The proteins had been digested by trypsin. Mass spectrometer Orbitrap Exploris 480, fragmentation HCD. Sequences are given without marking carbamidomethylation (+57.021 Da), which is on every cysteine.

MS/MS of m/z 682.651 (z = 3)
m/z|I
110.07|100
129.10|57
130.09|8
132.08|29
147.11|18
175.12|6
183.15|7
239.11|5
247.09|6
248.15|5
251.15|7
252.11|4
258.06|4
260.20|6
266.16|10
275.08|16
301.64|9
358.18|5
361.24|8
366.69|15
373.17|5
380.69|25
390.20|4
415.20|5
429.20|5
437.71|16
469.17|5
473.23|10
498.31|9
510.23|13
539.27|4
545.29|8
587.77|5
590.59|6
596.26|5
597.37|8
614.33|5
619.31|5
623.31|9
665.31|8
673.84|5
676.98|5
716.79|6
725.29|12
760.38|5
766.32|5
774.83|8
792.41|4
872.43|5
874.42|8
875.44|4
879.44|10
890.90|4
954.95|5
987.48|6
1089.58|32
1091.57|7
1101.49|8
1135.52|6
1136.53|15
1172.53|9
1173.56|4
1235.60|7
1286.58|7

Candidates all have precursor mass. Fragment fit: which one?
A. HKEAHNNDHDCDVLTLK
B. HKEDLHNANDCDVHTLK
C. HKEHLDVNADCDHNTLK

Option B. Matched b and y ions stand at 7 for A, 22 for B and 9 for C.

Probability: 0.99
Fragment annotation: 110.07: immonium H, 129.10: y1-H2O, 130.09: y1-NH3, 147.11: y1, 239.11: int(HT), 248.15: b2-H2O, 251.15: int(LH), 252.11: int(HN), 260.20: y2, 266.16: b2, 361.24: y3, 373.17: int(KED), 380.69: b6(2+), 429.20: b7-NH3(2+), 437.71: b7(2+), 473.23: b8(2+), 498.31: y4, 510.23: b4, 587.77: b10(2+), 597.37: y5, 623.31: b5, 676.98: p-NH3(3+), 716.79: b12-NH3(2+), 725.29: b12(2+), 760.38: b6, 766.32: b13-NH3(2+), 774.83: b13(2+), 872.43: y7, 874.42: b7, 890.90: y15(2+), 954.95: y16(2+), 1101.49: y9, 1172.53: y10, 1286.58: y11